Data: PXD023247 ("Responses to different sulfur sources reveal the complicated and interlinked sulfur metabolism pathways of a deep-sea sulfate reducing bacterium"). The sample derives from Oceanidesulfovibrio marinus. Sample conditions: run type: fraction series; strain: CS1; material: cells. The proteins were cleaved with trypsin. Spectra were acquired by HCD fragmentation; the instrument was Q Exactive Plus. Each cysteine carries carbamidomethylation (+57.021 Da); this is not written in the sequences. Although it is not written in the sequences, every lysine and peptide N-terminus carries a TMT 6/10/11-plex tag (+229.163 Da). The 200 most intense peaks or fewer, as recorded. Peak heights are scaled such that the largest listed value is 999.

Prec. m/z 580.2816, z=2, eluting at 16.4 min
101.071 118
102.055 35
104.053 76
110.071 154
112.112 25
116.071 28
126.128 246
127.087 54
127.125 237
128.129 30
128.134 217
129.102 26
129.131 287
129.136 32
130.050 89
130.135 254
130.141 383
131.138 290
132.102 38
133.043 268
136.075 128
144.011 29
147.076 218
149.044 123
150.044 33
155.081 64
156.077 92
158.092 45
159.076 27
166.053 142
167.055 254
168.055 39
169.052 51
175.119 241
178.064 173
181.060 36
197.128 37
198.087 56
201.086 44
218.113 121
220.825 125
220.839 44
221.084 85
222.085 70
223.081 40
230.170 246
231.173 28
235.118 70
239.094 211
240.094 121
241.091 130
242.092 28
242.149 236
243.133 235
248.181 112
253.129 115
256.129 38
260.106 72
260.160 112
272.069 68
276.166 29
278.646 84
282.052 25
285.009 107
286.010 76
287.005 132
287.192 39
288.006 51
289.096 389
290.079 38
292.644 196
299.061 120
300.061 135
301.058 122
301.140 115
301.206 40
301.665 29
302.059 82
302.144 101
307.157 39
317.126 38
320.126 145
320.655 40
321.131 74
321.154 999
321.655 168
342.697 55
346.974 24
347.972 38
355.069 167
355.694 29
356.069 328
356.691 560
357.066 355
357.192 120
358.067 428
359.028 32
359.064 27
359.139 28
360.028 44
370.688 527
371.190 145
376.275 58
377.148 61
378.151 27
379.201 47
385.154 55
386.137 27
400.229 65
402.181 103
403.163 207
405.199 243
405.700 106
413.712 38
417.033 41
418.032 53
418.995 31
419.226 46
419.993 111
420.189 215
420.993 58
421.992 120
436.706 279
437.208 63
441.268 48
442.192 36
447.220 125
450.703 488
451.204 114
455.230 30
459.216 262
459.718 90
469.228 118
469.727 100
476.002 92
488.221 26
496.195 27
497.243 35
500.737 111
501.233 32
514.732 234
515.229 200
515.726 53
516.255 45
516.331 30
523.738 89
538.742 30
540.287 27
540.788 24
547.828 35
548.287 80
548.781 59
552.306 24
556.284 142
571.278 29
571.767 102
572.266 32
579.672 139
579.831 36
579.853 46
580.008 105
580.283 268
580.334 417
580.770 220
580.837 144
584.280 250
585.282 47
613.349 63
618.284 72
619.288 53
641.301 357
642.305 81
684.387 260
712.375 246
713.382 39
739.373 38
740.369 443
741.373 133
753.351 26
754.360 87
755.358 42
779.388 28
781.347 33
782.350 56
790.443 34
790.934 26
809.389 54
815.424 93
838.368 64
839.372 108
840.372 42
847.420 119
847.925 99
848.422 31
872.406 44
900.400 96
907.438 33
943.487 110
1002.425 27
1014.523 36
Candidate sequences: {"GCHGVCQL": "98%"}
Formula: C44[13C]4H79N14[15N]O14S2 | Error: +0.8 ppm | Intensity explained: 41% | Bond coverage: 7 of 7 | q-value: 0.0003 | Peptide ends: one end was not made by the enzyme | Residues the ladder does not order: none
Identified fragments: b4²⁺ at 321.154, b5²⁺ at 370.688, b6²⁺ at 450.703, b5 at 740.369, tag reporter at 130.141, b4 at 641.301, tag reporter at 131.138, tag reporter at 129.131, immonium C(cam) at 133.043, prec²⁺ at 580.283, tag reporter at 130.135, b3 at 584.280, tag reporter at 126.128, a5 at 712.375, cleaved tag at 230.170, tag reporter at 127.125, y2-H2O at 242.149, y2-NH3 at 243.133, b7²⁺ at 514.732, tag reporter at 128.134, y3 at 420.189, y3-NH3 at 403.163, b7²⁺ M+1 at 515.229, b4²⁺ M+1 at 321.655, immonium H at 110.071, b5²⁺ M+1 at 371.190, a3 at 556.284, b5 M+1 at 741.373, b2 at 447.220, immonium Q at 101.071, b6²⁺ M+1 at 451.204, y2 at 260.160, y3-H2O at 402.181, prec-NH3²⁺ at 571.767, b6 at 900.400, b4 M+1 at 642.305, b3 M+1 at 585.282, a2 at 419.226, a6 at 872.406, a5 M+1 at 713.382, b1 at 287.192, internal GVC at 317.126, y1 at 132.102, tag reporter at 129.136, prec-NH3²⁺ M+1 at 572.266, tag reporter at 128.129, prec-H2O²⁺ at 571.278, cleaved tag M+1 at 231.173